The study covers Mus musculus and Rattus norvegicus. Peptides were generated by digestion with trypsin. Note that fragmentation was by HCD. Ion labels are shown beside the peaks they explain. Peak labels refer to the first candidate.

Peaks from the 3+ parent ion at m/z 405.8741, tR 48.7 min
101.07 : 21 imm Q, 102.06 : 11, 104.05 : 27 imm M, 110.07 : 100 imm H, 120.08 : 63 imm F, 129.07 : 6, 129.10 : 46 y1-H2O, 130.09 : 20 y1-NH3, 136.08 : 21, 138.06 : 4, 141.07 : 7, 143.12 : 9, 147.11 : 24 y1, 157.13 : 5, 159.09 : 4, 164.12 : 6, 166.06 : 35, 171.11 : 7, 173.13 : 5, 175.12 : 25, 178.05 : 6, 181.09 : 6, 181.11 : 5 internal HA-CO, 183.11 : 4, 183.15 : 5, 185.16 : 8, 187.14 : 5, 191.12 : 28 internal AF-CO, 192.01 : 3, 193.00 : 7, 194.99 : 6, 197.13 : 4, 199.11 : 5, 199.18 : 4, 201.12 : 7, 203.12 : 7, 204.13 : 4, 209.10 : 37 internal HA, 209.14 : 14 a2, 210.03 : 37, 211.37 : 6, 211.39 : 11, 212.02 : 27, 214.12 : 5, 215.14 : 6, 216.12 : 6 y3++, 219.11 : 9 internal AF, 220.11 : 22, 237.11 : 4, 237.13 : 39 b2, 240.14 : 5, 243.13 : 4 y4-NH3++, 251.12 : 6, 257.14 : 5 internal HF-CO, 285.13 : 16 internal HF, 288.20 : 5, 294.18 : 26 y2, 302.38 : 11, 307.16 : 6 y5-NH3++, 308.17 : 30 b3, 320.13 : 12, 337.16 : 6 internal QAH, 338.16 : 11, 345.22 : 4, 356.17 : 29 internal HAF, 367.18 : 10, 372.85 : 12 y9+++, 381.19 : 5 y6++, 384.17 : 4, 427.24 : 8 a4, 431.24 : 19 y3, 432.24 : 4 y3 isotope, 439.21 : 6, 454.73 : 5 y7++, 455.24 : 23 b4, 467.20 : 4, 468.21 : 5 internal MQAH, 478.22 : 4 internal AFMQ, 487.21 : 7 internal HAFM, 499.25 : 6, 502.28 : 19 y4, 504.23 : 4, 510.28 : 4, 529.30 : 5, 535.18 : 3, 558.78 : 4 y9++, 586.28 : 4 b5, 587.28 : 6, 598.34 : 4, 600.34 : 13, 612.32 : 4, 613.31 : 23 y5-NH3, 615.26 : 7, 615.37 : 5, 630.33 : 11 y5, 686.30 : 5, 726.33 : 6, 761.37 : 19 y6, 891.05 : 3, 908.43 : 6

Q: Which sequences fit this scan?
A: VHAFMQAHFK
Confidence: almost certain, 99%
Runners-up: -